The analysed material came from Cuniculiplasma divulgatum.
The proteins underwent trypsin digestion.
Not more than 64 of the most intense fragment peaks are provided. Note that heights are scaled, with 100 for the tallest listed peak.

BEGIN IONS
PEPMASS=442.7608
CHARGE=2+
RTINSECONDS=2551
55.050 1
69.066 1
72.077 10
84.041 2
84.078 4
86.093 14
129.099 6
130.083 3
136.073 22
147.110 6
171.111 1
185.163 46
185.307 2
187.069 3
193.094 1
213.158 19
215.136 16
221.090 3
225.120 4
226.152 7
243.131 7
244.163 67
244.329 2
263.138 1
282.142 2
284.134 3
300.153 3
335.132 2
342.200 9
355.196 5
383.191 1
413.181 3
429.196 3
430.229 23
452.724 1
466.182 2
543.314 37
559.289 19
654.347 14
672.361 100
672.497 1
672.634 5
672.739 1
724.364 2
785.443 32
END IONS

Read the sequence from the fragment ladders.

The precursor m/z of 442.7608 at charge 2+ translates to a neutral mass of 883.507 Da.

y ions in order from the C-terminus, measured from water plus a proton (19.018):
y1 147.110: +128.092 = K
y2 244.163: +97.053 = P
y? 430.229: +186.066 = possibly W, or A + D, or E + G
y? 543.314: +113.085 = L/I
y? 672.361: +129.047 = E
y? 785.443: +113.082 = L/I
The whole peptide (MH+) lies 99.07 above the last y ion, matching V

b ions in order from the N-terminus, measured from a proton (1.007):
b2 213.158: +212.151 = possibly L/I + V
b3 342.200: +129.042 = E

Putting the steps together: VLEL(186.066 Da)PK. This is not a full sequence. Read L as L or I.

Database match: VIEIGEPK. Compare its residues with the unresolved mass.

GE accounts for the 186.066 gap (calc. 186.064).
Total: 883.501 Da calculated, 883.507 Da from the precursor.

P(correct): 99%
What each peak is: 147.110 y1 | 244.163 y2 | 430.229 y4 | 543.314 y5 | 672.361 y6 | 785.443 y7 | 213.158 b2 | 342.200 b3 | 226.152 y2-H2O | 355.196 y3-H2O | 654.347 y6-H2O | 185.163 a2 | 171.111 int(IG) | 187.069 int(GE) | 215.136 int(IE-CO) | 225.120 int(IE-H2O) | 243.131 int(IE) | 282.142 int(EIG-H2O) | 300.153 int(EIG) | 429.196 int(EIGE)